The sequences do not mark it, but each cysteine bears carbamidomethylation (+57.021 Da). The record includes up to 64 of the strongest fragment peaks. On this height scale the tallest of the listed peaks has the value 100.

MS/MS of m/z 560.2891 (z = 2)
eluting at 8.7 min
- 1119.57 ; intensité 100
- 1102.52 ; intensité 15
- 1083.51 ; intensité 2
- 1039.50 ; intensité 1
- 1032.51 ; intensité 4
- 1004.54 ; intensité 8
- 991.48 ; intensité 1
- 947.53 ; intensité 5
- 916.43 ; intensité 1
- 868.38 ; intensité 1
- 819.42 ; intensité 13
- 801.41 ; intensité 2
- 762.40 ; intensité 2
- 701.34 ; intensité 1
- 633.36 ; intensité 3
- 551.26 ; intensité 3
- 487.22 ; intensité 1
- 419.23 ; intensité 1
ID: N[+0.9840]GKGETINTGK (confidence 99%)
PTMs: deamidation on N1
Elemental formula: C45H78N14O19
Theoretical neutral mass: 1118.5568 Da
Matched intensity: 83%
From protein: Alpha-2-macroglobulin domain protein (SAMN05444388_101405, A0A1M5GGP9)
Taxon: Flavobacterium johnsoniae
Order taken from the database: T6-I7, N8-T9, G10-K11
Fragment annotation: 419.23 = y4, 633.36 = y6, 762.40 = y7, 819.42 = y8, 947.53 = y9, 1004.54 = y10, 487.22 = b5, 701.34 = b7, 916.43 = b9, 801.41 = y8-H2O, 1119.57 = prec

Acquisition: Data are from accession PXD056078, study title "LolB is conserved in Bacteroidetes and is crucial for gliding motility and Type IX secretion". The origin of the sample is Flavobacterium johnsoniae. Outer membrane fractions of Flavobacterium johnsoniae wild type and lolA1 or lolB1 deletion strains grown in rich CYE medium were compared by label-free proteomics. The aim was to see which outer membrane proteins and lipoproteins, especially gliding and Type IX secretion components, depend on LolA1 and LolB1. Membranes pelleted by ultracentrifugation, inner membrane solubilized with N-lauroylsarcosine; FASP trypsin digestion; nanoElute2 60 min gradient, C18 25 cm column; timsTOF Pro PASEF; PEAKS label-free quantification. The digesting enzyme was trypsin. Data were collected on timsTOF Pro.